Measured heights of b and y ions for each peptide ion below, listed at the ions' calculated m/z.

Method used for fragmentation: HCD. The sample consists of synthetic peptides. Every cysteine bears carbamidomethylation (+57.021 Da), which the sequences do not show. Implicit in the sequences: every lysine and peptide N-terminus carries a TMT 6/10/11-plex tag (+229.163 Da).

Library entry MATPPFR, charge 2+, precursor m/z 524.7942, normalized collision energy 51
  175.12 (83) y1
  322.19 (6) y2
  361.21 (62) b1
  419.24 (10) y3
  432.25 (93) b2
  516.29 (38) y4
  533.30 (100) b3
  617.34 (3) y5
  688.38 (5) y6

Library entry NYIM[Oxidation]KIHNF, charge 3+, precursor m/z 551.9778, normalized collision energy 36
  166.09 (10) y1
  280.13 (15) y2
  344.21 (23) b1
  417.19 (25) y3
  444.27 (2) y5(2+)
  507.28 (94) b2
  562.83 (100) b5(2+)
  619.37 (71) b6(2+)
  620.36 (50) b3
  687.90 (6) b7(2+)
  767.40 (6) b4
  887.53 (4) y5

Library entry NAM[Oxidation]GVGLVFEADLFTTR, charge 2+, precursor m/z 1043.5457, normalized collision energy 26
  175.12 (18) y1
  276.17 (4) y2
  344.21 (32) b1
  377.21 (6) y3
  415.25 (29) b2
  524.28 (9) y4
  562.29 (12) b3
  619.31 (7) b4
  637.37 (100) y5
  718.38 (21) b5
  752.39 (6) y6
  775.40 (6) b6
  823.43 (25) y7
  888.48 (15) b7
  952.47 (11) y8
  987.55 (26) b8
  1099.54 (26) y9
  1134.62 (4) b9
  1198.61 (22) y10
  1263.66 (9) b10
  1311.69 (10) y11
  1334.70 (3) b11
  1368.72 (48) y12
  1449.72 (24) b12
  1467.78 (8) y13
  1524.81 (26) y14
  1562.81 (5) b13
  1671.84 (4) y15
  1742.88 (4) y16
  1911.97 (2) b16

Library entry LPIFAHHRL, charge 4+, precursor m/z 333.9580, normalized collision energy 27
  213.13 (1) y3(2+)
  281.66 (33) y4(2+)
  288.20 (3) y2
  317.18 (14) y5(2+)
  330.86 (2) y8(3+)
  343.25 (100) b1
  390.72 (31) y6(2+)
  425.26 (24) y3
  440.31 (2) b2
  447.26 (5) y7(2+)
  553.39 (2) b3
  562.32 (11) y4
  633.36 (7) y5
  780.43 (2) y6

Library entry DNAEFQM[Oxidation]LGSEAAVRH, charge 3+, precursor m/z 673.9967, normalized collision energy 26
  156.08 (32) y1
  277.16 (1) y5(2+)
  312.18 (15) y2
  341.69 (2) y6(2+)
  385.20 (6) y7(2+)
  411.25 (12) y3
  413.71 (13) y8(2+)
  459.24 (5) b2
  470.25 (12) y9(2+)
  482.28 (18) y4
  530.28 (13) b3
  543.77 (14) y10(2+)
  553.32 (27) y5
  607.80 (4) y11(2+)
  659.32 (88) b4
  681.34 (6) y12(2+)
  682.36 (21) y6
  769.40 (28) y7
  806.39 (36) b5
  826.42 (100) y8
  932.96 (28) b15(2+)
  934.45 (35) b6
  939.50 (33) y9
  1081.48 (19) b7
  1086.54 (12) y10
  1194.57 (4) b8
  1214.59 (1) y11
  1251.59 (1) b9

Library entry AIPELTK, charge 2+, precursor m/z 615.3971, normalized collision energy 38
  301.21 (100) b1
  376.28 (17) y1
  408.76 (4) y5(2+)
  414.29 (69) b2
  477.32 (14) y2
  590.41 (13) y3
  640.39 (6) b4
  719.45 (4) y4
  753.47 (3) b5
  816.50 (55) y5
  854.52 (1) b6
  929.59 (5) y6

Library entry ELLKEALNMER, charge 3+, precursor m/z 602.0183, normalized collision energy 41
  175.12 (76) y1
  359.21 (45) b1
  471.82 (29) b4(2+)
  472.30 (34) b2
  536.34 (62) b5(2+)
  549.24 (12) y4
  571.86 (63) b6(2+)
  585.38 (25) b3
  610.34 (16) y8(2+)
  628.40 (46) b7(2+)
  662.33 (13) y5
  666.88 (13) y9(2+)
  685.43 (100) b8(2+)
  723.42 (25) y10(2+)
  733.37 (38) y6
  750.95 (14) b9(2+)
  815.47 (30) b10(2+)
  862.41 (25) y7
  1219.67 (12) y8

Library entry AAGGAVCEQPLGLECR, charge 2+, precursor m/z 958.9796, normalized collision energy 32
  175.12 (36) y1
  301.21 (100) b1
  335.15 (82) y2
  372.24 (71) b2
  429.27 (32) b3
  464.19 (15) y3
  486.29 (35) b4
  557.32 (77) b5
  577.28 (10) y4
  634.30 (31) y5
  656.39 (76) b6
  747.38 (6) y6
  816.42 (29) b7
  844.43 (77) y7
  945.47 (61) b8
  972.49 (42) y8
  1073.52 (98) b9
  1101.54 (14) y9
  1170.58 (5) b10
  1261.57 (36) y10
  1283.66 (19) b11
  1340.68 (10) b12
  1360.63 (20) y11
  1431.67 (9) y12
  1453.77 (8) b13
  1488.69 (12) y13
  1545.71 (31) y14
  1582.81 (11) b14
  1616.75 (30) y15
  1742.84 (7) b15